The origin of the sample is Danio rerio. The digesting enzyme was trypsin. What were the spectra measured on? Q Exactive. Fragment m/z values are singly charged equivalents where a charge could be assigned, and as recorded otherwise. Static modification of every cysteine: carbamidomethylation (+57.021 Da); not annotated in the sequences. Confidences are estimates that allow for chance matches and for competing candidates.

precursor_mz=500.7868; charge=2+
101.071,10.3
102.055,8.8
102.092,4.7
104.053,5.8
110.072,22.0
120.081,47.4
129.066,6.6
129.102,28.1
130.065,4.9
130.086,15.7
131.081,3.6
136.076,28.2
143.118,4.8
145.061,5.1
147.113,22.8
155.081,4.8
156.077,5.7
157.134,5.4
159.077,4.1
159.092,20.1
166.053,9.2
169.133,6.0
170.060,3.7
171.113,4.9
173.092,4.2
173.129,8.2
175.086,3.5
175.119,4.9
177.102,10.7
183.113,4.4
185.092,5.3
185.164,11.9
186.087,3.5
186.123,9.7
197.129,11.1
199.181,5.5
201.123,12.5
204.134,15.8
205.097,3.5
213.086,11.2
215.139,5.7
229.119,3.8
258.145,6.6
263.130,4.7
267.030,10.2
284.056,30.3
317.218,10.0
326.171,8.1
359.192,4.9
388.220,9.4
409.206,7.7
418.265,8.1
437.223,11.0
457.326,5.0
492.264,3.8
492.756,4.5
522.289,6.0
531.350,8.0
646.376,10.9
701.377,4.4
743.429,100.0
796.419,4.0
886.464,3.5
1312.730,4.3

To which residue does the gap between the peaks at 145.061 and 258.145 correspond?
The gap amounts to 113.084; the matching residue is leucine or isoleucine (L/I) at residue mass 113.084.

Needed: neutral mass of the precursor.
Computed: 999.559 Da. Method: (m/z − 1.00728) × 2.

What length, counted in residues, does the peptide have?
Peptide length = 10 residues.

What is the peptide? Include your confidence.
SGLPDITLGK
Estimated confidence: high, 99%
Alternative assignments: none close

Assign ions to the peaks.
147.113 [y1], 204.134 [y2], 317.218 [y3], 418.265 [y4], 531.350 [y5], 646.376 [y6], 743.429 [y7], 145.061 [b2], 258.145 [b3], 129.102 [y1-H2O], 130.086 [y1-NH3], 186.123 [y2-H2O], 326.171 [int. LPD]

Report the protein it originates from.
Epidermal growth factor receptor substrate 15-like 1 isoform X1 (eps15l1a, A0A8M9PFY2), residues 44 to 53.

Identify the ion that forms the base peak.
m/z 743.429 is y7: the last 7 residues (PDITLGK), charge 1+.

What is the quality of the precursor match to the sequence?
The calculated m/z is 500.7873, so the error is -1.0 ppm.

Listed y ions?
y1, y2, y3, y4, y5, y6 and y7.